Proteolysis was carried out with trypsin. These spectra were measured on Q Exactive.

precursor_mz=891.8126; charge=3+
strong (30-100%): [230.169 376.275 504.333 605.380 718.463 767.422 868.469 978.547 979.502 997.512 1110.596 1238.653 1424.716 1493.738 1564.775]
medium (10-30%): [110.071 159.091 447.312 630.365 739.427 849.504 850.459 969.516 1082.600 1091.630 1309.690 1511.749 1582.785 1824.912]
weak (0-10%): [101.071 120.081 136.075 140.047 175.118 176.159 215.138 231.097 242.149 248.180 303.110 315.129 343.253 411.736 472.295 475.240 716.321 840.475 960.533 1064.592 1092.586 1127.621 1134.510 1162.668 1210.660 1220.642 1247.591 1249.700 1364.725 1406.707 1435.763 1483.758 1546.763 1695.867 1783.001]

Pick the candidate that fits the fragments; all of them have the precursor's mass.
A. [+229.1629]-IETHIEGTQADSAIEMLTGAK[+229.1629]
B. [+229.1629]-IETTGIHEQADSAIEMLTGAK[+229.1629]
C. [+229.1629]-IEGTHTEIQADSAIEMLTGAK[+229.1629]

C.

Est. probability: 0.99
Annotated peaks: 101.071 Q immonium | 110.071 H immonium | 215.138 internal LT | 230.169 intact tag | 231.097 internal TE | 242.149 internal IQ | 315.129 internal QAD | 343.253 b1 | 376.275 y1 | 447.312 y2 | 472.295 b2 | 504.333 y3 | 605.380 y4 | 630.365 b4 | 718.463 y5 | 739.427 a5 | 767.422 b5 | 840.475 a6 | 849.504 y6 | 850.459 b6-H2O | 868.469 b6 | 960.533 y7-H2O | 969.516 a7 | 978.547 y7 | 979.502 b7-H2O | 997.512 b7 | 1082.600 a8 | 1091.630 y8 | 1092.586 b8-H2O | 1110.596 b8 | 1162.668 y9 | 1210.660 a9 | 1220.642 b9-H2O | 1238.653 b9 | 1249.700 y10 | 1309.690 b10 | 1364.725 y11 | 1406.707 b11-H2O | 1424.716 b11 | 1435.763 y12 | 1483.758 a12 | 1493.738 b12-H2O | 1511.749 b12 | 1564.775 b13-H2O | 1582.785 b13 | 1695.867 b14 | 1824.912 b15